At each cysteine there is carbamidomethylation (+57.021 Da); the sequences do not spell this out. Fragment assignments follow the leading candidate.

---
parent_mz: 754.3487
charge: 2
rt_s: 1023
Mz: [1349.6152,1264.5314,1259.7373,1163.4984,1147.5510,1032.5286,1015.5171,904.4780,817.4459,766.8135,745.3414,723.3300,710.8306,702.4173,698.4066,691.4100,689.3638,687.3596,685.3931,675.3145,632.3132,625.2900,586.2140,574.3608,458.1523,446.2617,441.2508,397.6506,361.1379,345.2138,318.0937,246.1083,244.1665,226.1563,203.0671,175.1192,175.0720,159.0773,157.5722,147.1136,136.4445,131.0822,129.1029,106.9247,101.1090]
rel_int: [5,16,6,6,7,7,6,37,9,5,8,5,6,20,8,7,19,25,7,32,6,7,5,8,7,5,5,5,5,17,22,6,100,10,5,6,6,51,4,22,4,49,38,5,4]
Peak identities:
147.1136,y1 +K
244.1665,y2 +P
345.2138,y3 +T
446.2617,y4 +T
574.3608,y5 +K
702.4173,y6 +Q
817.4459,y7 +D
904.4780,y8 +S
1032.5286,y9 +Q
1147.5510,y10 +D
1349.6152,y12 +SD
675.3145,y12++
710.8306,y13++ +A
159.0773,b2 +SA
246.1083,b3 +S
361.1379,b4 +D
1163.4984,b11
1264.5314,b12 +T
129.1029,y1-H2O
226.1563,y2-H2O
685.3931,y6-NH3
1015.5171,y9-NH3
458.1523,b5-H2O
586.2140,b6-H2O
131.0822,a2
745.3414,precursor-H2O++
175.0720,int SD-CO
203.0671,int SD
318.0937,int SDD
101.1090,immonium K
Ranked matches:
#1 SASDDQSDQKTTPK (99%)
PTMs: none | Theoretical neutral mass: 1506.6798 Da | Precursor error: +2.0 ppm | Source protein: Prolyl 4-hydroxylase subunit alpha-1 (P4HA1, P13674) | Protein positions: 261-274 | Protein's organism: Homo sapiens | Order not shown by the fragments: none

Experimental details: Sample organism: Homo sapiens. Experimental condition: material: cell line; strain: IOSE397. For digestion, trypsin was used. MS2 fragmentation method: HCD.